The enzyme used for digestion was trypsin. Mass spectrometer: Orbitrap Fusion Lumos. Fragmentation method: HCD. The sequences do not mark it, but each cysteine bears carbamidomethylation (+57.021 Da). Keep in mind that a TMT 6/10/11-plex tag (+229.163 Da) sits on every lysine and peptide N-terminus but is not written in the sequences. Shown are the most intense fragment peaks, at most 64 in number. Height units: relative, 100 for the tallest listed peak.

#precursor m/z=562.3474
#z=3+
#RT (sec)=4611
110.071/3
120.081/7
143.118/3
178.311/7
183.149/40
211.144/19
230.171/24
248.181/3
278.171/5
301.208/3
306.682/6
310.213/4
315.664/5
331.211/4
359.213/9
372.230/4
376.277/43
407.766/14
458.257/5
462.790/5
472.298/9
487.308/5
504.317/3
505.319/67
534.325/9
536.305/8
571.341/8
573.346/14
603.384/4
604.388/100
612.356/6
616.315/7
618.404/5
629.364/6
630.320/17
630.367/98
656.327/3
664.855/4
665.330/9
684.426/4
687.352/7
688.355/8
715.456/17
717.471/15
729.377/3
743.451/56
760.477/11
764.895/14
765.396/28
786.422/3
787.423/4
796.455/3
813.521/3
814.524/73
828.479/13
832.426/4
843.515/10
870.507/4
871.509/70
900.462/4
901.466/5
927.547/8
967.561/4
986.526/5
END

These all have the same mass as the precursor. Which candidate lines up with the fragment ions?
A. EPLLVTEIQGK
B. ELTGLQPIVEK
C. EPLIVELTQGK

ELTGLQPIVEK, listed as B. Compare the matched b and y ions: 2 for A, 12 for B and 2 for C.

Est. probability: 99%
Peaks accounted for:
y1: 376.28
y2: 505.32
y3: 604.39
y4: 717.47
y5: 814.52
y5 2+: 407.77
b1: 359.21
b2: 472.30
b3: 573.35
b4: 630.37
b5: 743.45
b6: 871.51
y2-H2O: 487.31
y6-H2O 2+: 462.79
b4-H2O: 612.36
a5: 715.46
a6: 843.52
internal-PI-CO: 183.15
internal-PI: 211.14
internal-PIV: 310.21
tag ion: 230.17